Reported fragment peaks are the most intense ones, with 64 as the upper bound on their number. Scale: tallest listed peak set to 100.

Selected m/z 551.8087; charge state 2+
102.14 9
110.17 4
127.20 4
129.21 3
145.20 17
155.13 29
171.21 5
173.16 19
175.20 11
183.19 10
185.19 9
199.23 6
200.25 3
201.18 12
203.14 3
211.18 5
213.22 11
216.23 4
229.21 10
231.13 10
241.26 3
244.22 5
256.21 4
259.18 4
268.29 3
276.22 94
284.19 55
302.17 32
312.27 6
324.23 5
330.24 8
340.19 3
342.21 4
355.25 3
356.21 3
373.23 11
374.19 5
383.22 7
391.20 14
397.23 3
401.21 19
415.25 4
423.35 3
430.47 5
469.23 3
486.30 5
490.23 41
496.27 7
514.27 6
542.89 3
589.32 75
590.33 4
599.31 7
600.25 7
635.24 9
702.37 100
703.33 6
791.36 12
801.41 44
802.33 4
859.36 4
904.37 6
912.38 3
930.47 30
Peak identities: y1 (175.20), y2 (276.22), y3 (391.20), y4 (490.23), y5 (589.32), y6 (702.37), y7 (801.41), y8 (930.47), b2 (173.16), b3 (302.17), b4 (401.21), b5 (514.27), y2-NH3 (259.18), b2-H2O (155.13), b3-H2O (284.19), b4-H2O (383.22), b5-H2O (496.27), a2 (145.20), a5 (486.30), a4 or y3-H2O (373.23), precursor-H2O++ (542.89), y5 isotope (590.33), y6 isotope (703.33), y7 isotope (802.33)
First choice: ATEVLVVDTR [99%]
Chemical formula: C47H83N13O17
Calculated mass: 1101.6030 Da
Precursor error: -0.1 ppm
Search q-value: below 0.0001
Order not shown by the fragments: A1-T2

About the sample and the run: The sample under study is from Salmonella phage SPN3US. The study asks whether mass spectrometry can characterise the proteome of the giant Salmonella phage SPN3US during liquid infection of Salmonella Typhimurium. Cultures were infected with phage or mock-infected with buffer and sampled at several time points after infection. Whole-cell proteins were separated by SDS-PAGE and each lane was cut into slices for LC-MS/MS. Experimental condition: material: cells; medium: M9CA medium with glucose. The digesting enzyme was trypsin. The instrument used was Orbitrap Fusion Lumos. Fragment m/z values are accurate only to about 0.5.